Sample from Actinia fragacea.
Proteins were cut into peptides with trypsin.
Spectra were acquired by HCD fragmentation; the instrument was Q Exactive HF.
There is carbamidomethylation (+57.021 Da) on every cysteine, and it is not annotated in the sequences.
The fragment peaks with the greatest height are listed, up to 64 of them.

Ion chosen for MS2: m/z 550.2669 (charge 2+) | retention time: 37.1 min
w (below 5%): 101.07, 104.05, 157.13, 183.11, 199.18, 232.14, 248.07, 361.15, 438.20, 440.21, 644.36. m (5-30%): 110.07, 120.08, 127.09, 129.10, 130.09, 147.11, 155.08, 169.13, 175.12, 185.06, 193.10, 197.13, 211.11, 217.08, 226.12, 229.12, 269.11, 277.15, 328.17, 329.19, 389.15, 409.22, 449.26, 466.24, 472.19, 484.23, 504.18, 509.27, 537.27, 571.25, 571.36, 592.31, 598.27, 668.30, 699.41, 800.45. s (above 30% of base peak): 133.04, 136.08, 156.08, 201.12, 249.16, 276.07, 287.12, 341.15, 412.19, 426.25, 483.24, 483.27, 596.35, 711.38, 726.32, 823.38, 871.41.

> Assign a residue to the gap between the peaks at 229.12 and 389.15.
The gap is 160.03, which matches cysteine (C) with carbamidomethylation, residue mass 160.03.

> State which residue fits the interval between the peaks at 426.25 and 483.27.
Taking the difference yields 57.02, in agreement with glycine (G), residue mass 57.02.

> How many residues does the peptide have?
Residues: 10.

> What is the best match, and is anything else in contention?
DICDLGPPGR
How sure: secure, 99%

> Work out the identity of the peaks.
175.12 is y1, 232.14 is y2, 329.19 is y3, 426.25 is y4, 483.27 is y5, 596.35 is y6, 711.38 is y7, 871.41 is y8, 229.12 is b2, 389.15 is b3, 504.18 is b4, 409.22 is y4-NH3, 466.24 is y5-NH3, 484.23 is y9-NH3^2+, 211.11 is b2-H2O, 201.12 is a2, 361.15 is a3, 133.04 is imm C(cam)

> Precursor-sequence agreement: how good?
Theoretical m/z 550.2637; mass error +5.9 ppm.